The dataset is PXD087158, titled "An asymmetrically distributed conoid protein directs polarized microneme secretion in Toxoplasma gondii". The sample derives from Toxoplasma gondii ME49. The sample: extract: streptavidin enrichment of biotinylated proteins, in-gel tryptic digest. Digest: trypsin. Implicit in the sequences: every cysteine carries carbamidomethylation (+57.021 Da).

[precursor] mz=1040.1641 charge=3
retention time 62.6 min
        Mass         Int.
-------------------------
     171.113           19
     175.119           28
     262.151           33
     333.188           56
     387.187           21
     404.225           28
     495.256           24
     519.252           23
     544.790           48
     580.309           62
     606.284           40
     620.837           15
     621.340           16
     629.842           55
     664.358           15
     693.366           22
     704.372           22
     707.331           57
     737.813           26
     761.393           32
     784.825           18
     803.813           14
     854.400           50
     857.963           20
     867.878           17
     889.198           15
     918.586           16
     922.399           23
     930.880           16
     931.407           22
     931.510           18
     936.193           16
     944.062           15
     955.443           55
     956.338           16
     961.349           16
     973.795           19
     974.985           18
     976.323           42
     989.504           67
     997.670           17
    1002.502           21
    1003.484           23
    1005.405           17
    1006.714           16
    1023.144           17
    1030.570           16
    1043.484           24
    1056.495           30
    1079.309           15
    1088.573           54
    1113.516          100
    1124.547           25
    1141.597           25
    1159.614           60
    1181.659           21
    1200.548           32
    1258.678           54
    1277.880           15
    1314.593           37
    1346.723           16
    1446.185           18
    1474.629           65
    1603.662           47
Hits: {"EVPHAVAGDIVAVSGLECNSGTTFTSDAASR": 0.99}
Modifications: only the fixed ones
Formula: C130H208N38O49S
Bonds covered: 21 of 30
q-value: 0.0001
Measured neutral mass: 3117.470 Da
Peak assignments:
- internal AV, 171.113
- y1, 175.119
- y2, 262.151
- y3, 333.188
- internal SGLE, 387.187
- y4, 404.225
- b10^2, 495.256
- y5, 519.252
- b11^2, 544.790
- b12^2, 580.309
- y6, 606.284
- b13-H2O^2, 620.837
- b13-H2O^2 isotope, 621.340
- b13^2, 629.842
- b14-H2O^2, 664.358
- b7, 704.372
- y7, 707.331
- y14^2, 737.813
- b8, 761.393
- y8, 854.400
- y18-NH3^2, 922.399
- y9, 955.443
- b10, 989.504
- b20^2, 1003.484
- y10, 1056.495
- b11, 1088.573
- y11, 1113.516
- b12-H2O, 1141.597
- b12, 1159.614
- y12, 1200.548
- b13, 1258.678
- y13, 1314.593
- y14, 1474.629
- y15, 1603.662